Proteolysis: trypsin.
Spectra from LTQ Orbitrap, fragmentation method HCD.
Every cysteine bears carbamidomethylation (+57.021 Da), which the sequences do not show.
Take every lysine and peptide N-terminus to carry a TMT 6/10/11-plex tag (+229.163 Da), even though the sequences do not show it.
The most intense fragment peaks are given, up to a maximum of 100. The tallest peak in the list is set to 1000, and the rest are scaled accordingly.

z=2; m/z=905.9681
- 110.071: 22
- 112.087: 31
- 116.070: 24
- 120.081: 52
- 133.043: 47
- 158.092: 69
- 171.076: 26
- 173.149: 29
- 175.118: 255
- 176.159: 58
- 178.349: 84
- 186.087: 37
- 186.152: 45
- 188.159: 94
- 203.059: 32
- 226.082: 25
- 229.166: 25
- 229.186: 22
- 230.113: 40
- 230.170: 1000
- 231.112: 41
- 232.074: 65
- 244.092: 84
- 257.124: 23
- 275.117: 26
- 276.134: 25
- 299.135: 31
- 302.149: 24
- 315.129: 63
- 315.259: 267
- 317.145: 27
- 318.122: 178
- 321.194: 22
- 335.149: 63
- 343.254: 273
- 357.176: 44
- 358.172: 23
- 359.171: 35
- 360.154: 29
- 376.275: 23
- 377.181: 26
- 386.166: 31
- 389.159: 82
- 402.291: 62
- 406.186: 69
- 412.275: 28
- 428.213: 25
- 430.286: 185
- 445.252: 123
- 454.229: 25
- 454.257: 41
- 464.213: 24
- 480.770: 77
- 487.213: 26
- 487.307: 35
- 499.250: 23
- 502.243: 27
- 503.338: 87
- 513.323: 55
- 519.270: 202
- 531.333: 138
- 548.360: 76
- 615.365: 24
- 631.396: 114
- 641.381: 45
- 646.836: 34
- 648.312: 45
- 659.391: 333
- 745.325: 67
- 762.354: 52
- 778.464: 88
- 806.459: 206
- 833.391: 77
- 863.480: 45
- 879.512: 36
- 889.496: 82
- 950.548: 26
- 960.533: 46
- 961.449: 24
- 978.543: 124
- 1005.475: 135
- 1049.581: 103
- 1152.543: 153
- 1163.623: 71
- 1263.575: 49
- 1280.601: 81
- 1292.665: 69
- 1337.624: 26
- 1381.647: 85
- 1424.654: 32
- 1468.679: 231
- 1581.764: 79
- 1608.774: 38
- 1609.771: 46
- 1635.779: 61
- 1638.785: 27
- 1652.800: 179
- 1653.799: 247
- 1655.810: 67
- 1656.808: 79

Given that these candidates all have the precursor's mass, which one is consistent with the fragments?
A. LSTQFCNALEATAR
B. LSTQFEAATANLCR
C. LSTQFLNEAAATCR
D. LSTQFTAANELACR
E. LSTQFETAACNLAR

Option D. Looking at matched b and y ions, we get 11 for A, 12 for B, 12 for C, 21 for D and 11 for E.

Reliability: very high
Fragment matches: 230.170: cleaved tag, 659.391: b4, 343.254: b1, 315.259: a1, 175.118: y1, 1468.679: y13, 806.459: b5, 519.270: y4, 430.286: b2, 318.122: y2-NH3, 1152.543: y10, 531.333: b3, 1005.475: y9, 978.543: b7, 631.396: a4, 1049.581: b8, 778.464: a5, 503.338: a3, 1381.647: y12, 244.092: int(NE), 889.496: b6-H2O, 389.159: y3-NH3, 1280.601: y11, 833.391: y7, 1163.623: b9, 158.092: y1-NH3, 406.186: y3, 1292.665: b10, 745.325: y6-NH3, 232.074: int(AC), 335.149: y2, 315.129: int(ANE), 402.291: a2, 513.323: b3-H2O, 120.081: Imm-F, 762.354: y6, 1263.575: y11-NH3, 133.043: Imm-C(cam), 960.533: b7-H2O, 648.312: y5, 641.381: b4-H2O, 357.176: int(NEL), 230.113: int(TQ), 186.087: int(AN), 359.171: int(TQF-H2O), 299.135: int(STQ-H2O), 112.087: Imm-R-NH3, 386.166: int(AANE), 412.275: b2-H2O, 317.145: int(STQ), 502.243: y4-NH3, 377.181: int(TQF), 950.548: a7, 226.082: int(NE-H2O), 428.213: int(ANEL), 276.134: int(QF), 464.213: int(STQF), 358.172: int(TAAN), 257.124: int(AAN)